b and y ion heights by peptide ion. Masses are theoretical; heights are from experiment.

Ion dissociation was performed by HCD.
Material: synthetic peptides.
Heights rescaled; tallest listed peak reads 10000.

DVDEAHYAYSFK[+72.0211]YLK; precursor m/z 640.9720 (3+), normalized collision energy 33
{147.113, 10000} = y1
{215.103, 7310} = b2
{260.197, 3677} = y2
{330.130, 1920} = b3
{423.260, 5376} = y3
{623.376, 3906} = y4
{667.268, 2177} = b6
{696.353, 4563} = y10++
{770.445, 3135} = y5
{830.332, 1161} = b7
{853.907, 9395} = y13++
{857.477, 6128} = y6
{901.369, 2454} = b8
{1020.540, 5825} = y7
{1091.577, 9556} = y8
{1254.641, 9111} = y9
{1391.699, 1447} = y10

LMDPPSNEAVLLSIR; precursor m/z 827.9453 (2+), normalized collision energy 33
{175.119, 3311} = y1
{245.132, 1058} = b2
{288.203, 653} = y2
{360.159, 816} = b3
{375.235, 870} = y3
{488.319, 619} = y4
{551.317, 443} = y10++
{554.264, 376} = b5
{599.843, 979} = y11++
{601.403, 879} = y5
{641.296, 550} = b6
{648.370, 10000} = y12++
{700.472, 608} = y6
{771.509, 1159} = y7
{900.551, 854} = y8
{1014.594, 898} = y9
{1101.626, 906} = y10
{1198.679, 3879} = y11
{1295.732, 2449} = y12
{1410.759, 476} = y13

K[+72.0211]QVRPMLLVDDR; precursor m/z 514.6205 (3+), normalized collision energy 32
{175.119, 6582} = y1
{203.090, 161} = y3++
{252.624, 219} = y4++
{290.146, 10000} = y2
{292.679, 2163} = b4++
{309.166, 961} = y5++
{329.182, 2520} = b2
{341.206, 1287} = b5++
{405.173, 2600} = y3
{406.726, 1212} = b6++
{428.250, 785} = b3
{431.229, 182} = y7++
{463.268, 2905} = b7++
{504.241, 4927} = y4
{519.810, 78} = b8++
{557.805, 2053} = y9++
{569.344, 184} = b9++
{584.351, 963} = b4
{607.340, 5835} = y10++
{617.325, 5244} = y5
{626.858, 32} = b10++
{671.369, 4243} = y11++
{684.371, 93} = b11++
{730.409, 1171} = y6
{812.445, 2021} = b6
{861.450, 228} = y7
{925.529, 3040} = b7
{958.503, 1182} = y8
{1038.613, 614} = b8

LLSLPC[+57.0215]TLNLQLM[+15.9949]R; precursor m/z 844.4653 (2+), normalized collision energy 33
{175.119, 2827} = y1
{227.175, 9243} = b2
{314.207, 10000} = b3
{322.154, 934} = y2
{435.238, 1232} = y3
{563.297, 1566} = y4
{676.381, 869} = y5
{790.424, 2751} = y6
{903.508, 1815} = y7
{1004.556, 2793} = y8

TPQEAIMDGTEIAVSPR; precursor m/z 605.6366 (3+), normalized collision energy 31
{175.119, 3718} = y1
{180.106, 205} = y3++
{199.108, 3220} = b2
{229.640, 166} = y4++
{265.158, 152} = y5++
{272.172, 1531} = y2
{321.700, 240} = y6++
{327.166, 316} = b3
{359.204, 5117} = y3
{386.222, 61} = y7++
{456.209, 1749} = b4
{458.272, 7949} = y4
{527.246, 2878} = b5
{529.309, 10000} = y5
{588.290, 683} = y11++
{640.330, 2739} = b6
{642.393, 4082} = y6
{680.350, 33} = y13++
{771.371, 1047} = b7
{771.436, 1176} = y7
{857.427, 204} = y16++
{886.398, 752} = b8
{929.505, 301} = y9
{943.419, 792} = b9
{1044.467, 35} = b10
{1044.532, 376} = y10
{1173.509, 385} = b11
{1359.694, 53} = y13

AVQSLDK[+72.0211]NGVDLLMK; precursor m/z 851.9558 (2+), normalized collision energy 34
{147.113, 7241} = y1
{171.113, 7603} = b2
{278.153, 10000} = y2
{299.171, 6021} = b3
{386.203, 3479} = b4
{391.237, 4885} = y3
{499.287, 974} = b5
{504.321, 5972} = y4
{619.348, 6816} = y5
{718.417, 1160} = y6
{775.438, 7725} = y7
{889.481, 9180} = y8
{1089.597, 5254} = y9
{1204.624, 9414} = y10
{1317.708, 3750} = y11
{1404.740, 7461} = y12
{1532.799, 793} = y13